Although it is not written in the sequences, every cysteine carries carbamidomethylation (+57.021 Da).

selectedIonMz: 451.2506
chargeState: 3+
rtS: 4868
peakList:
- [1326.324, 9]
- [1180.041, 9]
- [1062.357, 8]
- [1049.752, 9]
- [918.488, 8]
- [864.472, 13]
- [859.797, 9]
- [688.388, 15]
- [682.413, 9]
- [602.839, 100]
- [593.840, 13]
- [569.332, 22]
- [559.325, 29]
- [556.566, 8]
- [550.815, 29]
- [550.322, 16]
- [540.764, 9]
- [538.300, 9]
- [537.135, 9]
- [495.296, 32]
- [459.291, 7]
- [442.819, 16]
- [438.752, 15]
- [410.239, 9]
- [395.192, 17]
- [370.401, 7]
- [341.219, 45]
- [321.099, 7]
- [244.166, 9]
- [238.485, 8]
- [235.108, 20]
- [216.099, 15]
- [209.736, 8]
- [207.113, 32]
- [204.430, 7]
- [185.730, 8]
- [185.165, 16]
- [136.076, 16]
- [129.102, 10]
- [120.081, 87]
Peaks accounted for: imm(F) 120.081; y1-H2O+ 129.102; a2+ 207.113; int(SQ) 216.099; b2+ 235.108; y2+ 244.166; y3+ 341.219; y6++ 410.239; y7++ 438.752; y8++ 495.296; y9-NH3++ 550.815; y9++ 559.325; y4+ 569.332; y10-H2O++ 593.840; y10++ 602.839; y5+ 682.413
Proposed sequence: FSQLGHIK(+100.02)PPK (confidence 90%)
Chemical formula: C63H98N16O17
Monoisotopic mass: 1350.7296 Da
Error: +0.3 ppm
Bond coverage: 9 of 10
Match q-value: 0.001
Source protein: Delta-1-pyrroline-5-carboxylate dehydrogenase, mitochondrial (PUT2, P07275)
Protein positions: 16-26
Neutral mass: 1350.730 Da
Cleavage: one end was not made by the enzyme

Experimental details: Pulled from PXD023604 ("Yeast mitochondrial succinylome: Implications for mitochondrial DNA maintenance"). In terms of species, the sample is from Saccharomyces cerevisiae. Experimental condition: material: mitochondria (mitoplasts); genotype: wild type; extract: anti-succinyllysine enrichment. The protein sample was treated with trypsin for digestion. The peptide ions were fragmented by HCD; the mass spectrometer was LTQ Orbitrap Elite.